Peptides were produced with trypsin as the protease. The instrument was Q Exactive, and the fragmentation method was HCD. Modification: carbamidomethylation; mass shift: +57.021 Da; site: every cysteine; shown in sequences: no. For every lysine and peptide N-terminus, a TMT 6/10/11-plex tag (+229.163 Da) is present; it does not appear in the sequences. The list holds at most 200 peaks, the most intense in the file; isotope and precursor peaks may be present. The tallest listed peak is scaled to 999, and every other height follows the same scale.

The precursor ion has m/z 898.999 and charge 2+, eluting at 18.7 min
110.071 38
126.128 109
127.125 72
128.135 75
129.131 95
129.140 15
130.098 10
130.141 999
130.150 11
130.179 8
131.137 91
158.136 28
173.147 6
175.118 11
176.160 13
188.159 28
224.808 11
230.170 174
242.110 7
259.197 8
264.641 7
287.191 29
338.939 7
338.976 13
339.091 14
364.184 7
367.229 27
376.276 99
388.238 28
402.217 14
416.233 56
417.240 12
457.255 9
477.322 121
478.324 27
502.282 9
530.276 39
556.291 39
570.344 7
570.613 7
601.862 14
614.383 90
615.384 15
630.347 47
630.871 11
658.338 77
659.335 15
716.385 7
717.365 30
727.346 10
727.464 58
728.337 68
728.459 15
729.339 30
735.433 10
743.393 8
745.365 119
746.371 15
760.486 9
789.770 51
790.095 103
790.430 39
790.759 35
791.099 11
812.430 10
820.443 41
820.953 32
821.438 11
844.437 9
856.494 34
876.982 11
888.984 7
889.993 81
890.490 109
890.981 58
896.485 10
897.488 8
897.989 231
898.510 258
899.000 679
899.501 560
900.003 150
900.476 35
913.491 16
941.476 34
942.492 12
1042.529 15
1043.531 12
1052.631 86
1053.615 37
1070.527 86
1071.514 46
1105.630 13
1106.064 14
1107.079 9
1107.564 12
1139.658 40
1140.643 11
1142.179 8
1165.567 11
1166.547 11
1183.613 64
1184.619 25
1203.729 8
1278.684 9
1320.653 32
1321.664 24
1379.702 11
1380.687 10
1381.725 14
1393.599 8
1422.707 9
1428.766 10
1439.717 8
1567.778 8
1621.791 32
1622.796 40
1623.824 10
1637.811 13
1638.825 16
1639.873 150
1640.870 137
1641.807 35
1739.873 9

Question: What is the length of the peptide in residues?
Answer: It has 12 residues.

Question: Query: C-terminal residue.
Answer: Residue: lysine (K).

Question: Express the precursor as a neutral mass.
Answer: The value is 1795.983 Da, the product of (m/z − 1.00728) and 2.

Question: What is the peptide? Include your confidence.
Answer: GENQSPVELHTK
Conf.: 0.99

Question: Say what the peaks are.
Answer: 110.07 = imm. H, 126.13 = reporter, 127.13 = reporter, 128.14 = reporter, 129.13 = reporter, 129.14 = reporter, 130.14 = reporter, 131.14 = reporter, 230.17 = intact tag, 259.20 = a1, 287.19 = b1, 376.28 = y1, 388.24 = a2, 416.23 = b2, 417.24 = b2 isotope, 477.32 = y2, 478.32 = y2 isotope, 502.28 = a3, 530.28 = b3, 614.38 = y3, 615.38 = y3 isotope, 658.34 = b4, 659.34 = b4 isotope, 727.46 = y4, 728.34 = b5-NH3, 729.34 = b5-NH3 isotope, 745.37 = b5, 746.37 = b5 isotope, 889.99 = precursor-H2O++, 890.49 = precursor-NH3++, 899.00 = precursor++, 899.50 = precursor++ isotope, 900.00 = precursor++ 2nd isotope, 913.49 = a7, 941.48 = b7, 1042.53 = a8, 1043.53 = a8 isotope, 1052.63 = y7, 1070.53 = b8, 1139.66 = y8, 1183.61 = b9, 1184.62 = b9 isotope

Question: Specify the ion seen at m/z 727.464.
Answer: The m/z 727.464 peak is y4, meaning the last 4 residues (LHTK), charge 1+.

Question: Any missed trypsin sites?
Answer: No missed sites.

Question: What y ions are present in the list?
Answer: y1, y2, y3, y4, y7 and y8.

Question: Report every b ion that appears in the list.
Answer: b1, b2, b3, b4, b5, b7, b8 and b9.